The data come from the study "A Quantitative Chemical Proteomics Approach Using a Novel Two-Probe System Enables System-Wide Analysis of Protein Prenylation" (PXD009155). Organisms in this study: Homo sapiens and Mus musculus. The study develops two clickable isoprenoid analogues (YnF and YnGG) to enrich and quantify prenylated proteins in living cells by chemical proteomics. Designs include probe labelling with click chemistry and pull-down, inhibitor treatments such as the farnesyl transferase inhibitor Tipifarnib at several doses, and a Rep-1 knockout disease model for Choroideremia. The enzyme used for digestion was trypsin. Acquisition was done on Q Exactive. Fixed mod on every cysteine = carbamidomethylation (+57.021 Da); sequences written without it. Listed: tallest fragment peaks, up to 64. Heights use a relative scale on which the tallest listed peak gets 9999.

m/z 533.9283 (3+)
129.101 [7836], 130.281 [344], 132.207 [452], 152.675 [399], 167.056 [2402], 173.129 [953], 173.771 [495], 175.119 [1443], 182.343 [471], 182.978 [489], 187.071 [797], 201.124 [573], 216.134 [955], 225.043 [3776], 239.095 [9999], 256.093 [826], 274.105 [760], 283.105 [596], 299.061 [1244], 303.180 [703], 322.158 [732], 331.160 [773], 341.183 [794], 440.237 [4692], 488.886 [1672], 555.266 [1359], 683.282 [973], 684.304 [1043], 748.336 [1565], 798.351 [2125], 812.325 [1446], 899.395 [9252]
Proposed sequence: SKDASLVTNEDHQR (confidence 99%)
PTMs: none
Chemical formula: C64H106N22O26
Calculated mass: 1598.7649 Da
Precursor error: -1.1 ppm
Intensity explained: 39%
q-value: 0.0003
Protein: Centromere protein F (CENPF, P49454)
Fragment assignments:
* 175.119 = y1
* 216.134 = b2
* 256.093 = internal-DAS-H2O
* 274.105 = internal-DAS
* 303.180 = y2
* 331.160 = b3
* 440.237 = y3
* 555.266 = y4
* 684.304 = y5
* 798.351 = y6
* 899.395 = y7